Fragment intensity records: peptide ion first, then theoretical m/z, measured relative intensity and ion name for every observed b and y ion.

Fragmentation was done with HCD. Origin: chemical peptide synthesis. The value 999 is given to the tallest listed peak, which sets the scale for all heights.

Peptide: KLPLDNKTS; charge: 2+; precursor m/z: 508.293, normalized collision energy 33
  [207.098, 113] [y2]
  [242.186, 226] [b2]
  [335.193, 113] [y3]
  [387.703, 528] [y7^2]
  [444.245, 19] [y8^2]
  [449.235, 113] [y4]
  [455.771, 19] [b8^2]
  [564.262, 189] [y5]
  [567.350, 38] [b5]
  [677.346, 132] [y6]
  [681.393, 38] [b6]
  [774.399, 999] [y7]
  [809.488, 57] [b7]
  [887.483, 94] [y8]

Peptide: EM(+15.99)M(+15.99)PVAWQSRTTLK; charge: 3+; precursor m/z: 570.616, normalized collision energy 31
  [147.113, 160] [y1]
  [260.197, 70] [y2]
  [277.085, 80] [b2]
  [417.246, 50] [y7^2]
  [424.121, 20] [b3]
  [462.292, 10] [y4]
  [510.285, 100] [y8^2]
  [545.804, 330] [y9^2]
  [595.338, 110] [y10^2]
  [643.864, 999] [y11^2]
  [705.425, 60] [y6]
  [717.382, 220] [y12^2]
  [833.484, 70] [y7]
  [1019.563, 60] [y8]
  [1090.600, 100] [y9]
  [1189.669, 10] [y10]

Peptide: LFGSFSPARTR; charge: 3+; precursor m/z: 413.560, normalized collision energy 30
  [175.119, 70] [y1]
  [261.160, 40] [b2]
  [276.167, 10] [y2]
  [300.682, 40] [y5^2]
  [344.198, 40] [y6^2]
  [417.733, 60] [y7^2]
  [461.249, 70] [y8^2]
  [489.759, 999] [y9^2]
  [563.294, 529] [y10^2]
  [600.358, 50] [y5]
  [687.390, 40] [y6]

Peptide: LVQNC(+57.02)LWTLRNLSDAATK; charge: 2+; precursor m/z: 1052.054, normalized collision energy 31
  [147.113, 300] [y1]
  [213.160, 170] [b2]
  [248.160, 739] [y2]
  [319.198, 380] [y3]
  [341.218, 170] [b3]
  [390.235, 999] [y4]
  [455.261, 70] [b4]
  [505.262, 200] [y5]
  [592.294, 280] [y6]
  [615.292, 160] [b5]
  [699.869, 40] [b11^2]
  [728.376, 150] [b6]
  [819.421, 180] [y8]
  [857.441, 60] [b14^2]
  [881.949, 90] [y15^2]
  [892.959, 50] [b15^2]
  [928.478, 50] [b16^2]
  [945.978, 450] [y16^2]
  [975.522, 240] [y9]
  [995.512, 60] [y17^2]
  [1088.606, 130] [y10]
  [1189.654, 370] [y11]
  [1375.733, 280] [y12]

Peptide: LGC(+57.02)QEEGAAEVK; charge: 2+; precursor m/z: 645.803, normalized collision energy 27
  [147.113, 210] [y1]
  [171.113, 90] [b2]
  [246.181, 360] [y2]
  [331.143, 420] [b3]
  [375.224, 150] [y3]
  [446.261, 230] [y4]
  [459.202, 160] [b4]
  [480.735, 80] [y9^2]
  [517.298, 80] [y5]
  [560.751, 999] [y10^2]
  [574.320, 519] [y6]
  [588.245, 110] [b5]
  [589.261, 210] [y11^2]
  [703.362, 519] [y7]
  [717.287, 80] [b6]
  [774.309, 20] [b7]
  [832.405, 679] [y8]
  [845.346, 60] [b8]
  [916.383, 50] [b9]
  [960.463, 470] [y9]
  [1045.426, 90] [b10]
  [1120.494, 80] [y10]
  [1144.494, 50] [b11]
  [1177.515, 280] [y11]

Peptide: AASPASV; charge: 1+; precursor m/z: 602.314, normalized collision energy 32
  [143.081, 50] [b2]
  [205.118, 120] [y2]
  [230.114, 90] [b3]
  [276.155, 80] [y3]
  [327.166, 90] [b4]
  [373.208, 999] [y4]
  [398.203, 120] [b5]
  [460.240, 220] [y5]
  [485.235, 70] [b6]

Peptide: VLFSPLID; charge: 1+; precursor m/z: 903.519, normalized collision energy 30
  [213.160, 360] [b2]
  [247.129, 240] [y2]
  [360.228, 170] [b3]
  [447.260, 160] [b4]
  [457.266, 999] [y4]
  [544.313, 290] [b5]
  [657.397, 170] [b6]
  [770.481, 30] [b7]

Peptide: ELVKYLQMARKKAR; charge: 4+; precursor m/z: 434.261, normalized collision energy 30
  [175.119, 50] [y1]
  [243.134, 20] [b2]
  [246.156, 10] [y2]
  [287.513, 30] [y7^3]
  [329.727, 20] [y5^2]
  [365.246, 280] [y6^2]
  [367.894, 20] [y9^3]
  [374.251, 10] [y3]
  [422.248, 100] [y10^3]
  [430.766, 999] [y7^2]
  [454.264, 20] [b11^3]
  [464.947, 350] [y11^3]
  [494.795, 849] [y8^2]
  [497.970, 180] [y12^3]
  [502.346, 20] [y4]
  [535.664, 50] [y13^3]
  [551.337, 210] [y9^2]
  [632.869, 589] [y10^2]
  [633.361, 440] [b5]
  [696.916, 90] [y11^2]
  [746.445, 20] [b6]

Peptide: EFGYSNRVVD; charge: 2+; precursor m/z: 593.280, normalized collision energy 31
  [134.045, 80] [y1]
  [233.113, 120] [y2]
  [277.118, 90] [b2]
  [334.140, 60] [b3]
  [426.714, 20] [y7^2]
  [427.693, 20] [b7^2]
  [477.227, 10] [b8^2]
  [488.283, 50] [y4]
  [528.759, 20] [y9^2]
  [602.326, 170] [y5]
  [689.358, 879] [y6]
  [852.421, 190] [y7]
  [854.379, 70] [b7]
  [909.442, 999] [y8]
  [953.448, 60] [b8]
  [1056.511, 30] [y9]

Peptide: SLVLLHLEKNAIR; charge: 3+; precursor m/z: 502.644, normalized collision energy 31
  [175.119, 60] [y1]
  [201.123, 290] [b2]
  [288.203, 20] [y2]
  [300.192, 60] [b3]
  [301.193, 10] [y5^2]
  [359.240, 20] [y3]
  [422.256, 20] [y7^2]
  [473.283, 60] [y4]
  [490.785, 400] [y8^2]
  [547.327, 310] [y9^2]
  [601.378, 60] [y5]
  [603.870, 490] [y10^2]
  [653.404, 999] [y11^2]
  [709.946, 20] [y12^2]
  [730.421, 110] [y6]
  [843.505, 140] [y7]
  [980.564, 60] [y8]
  [1093.648, 20] [y9]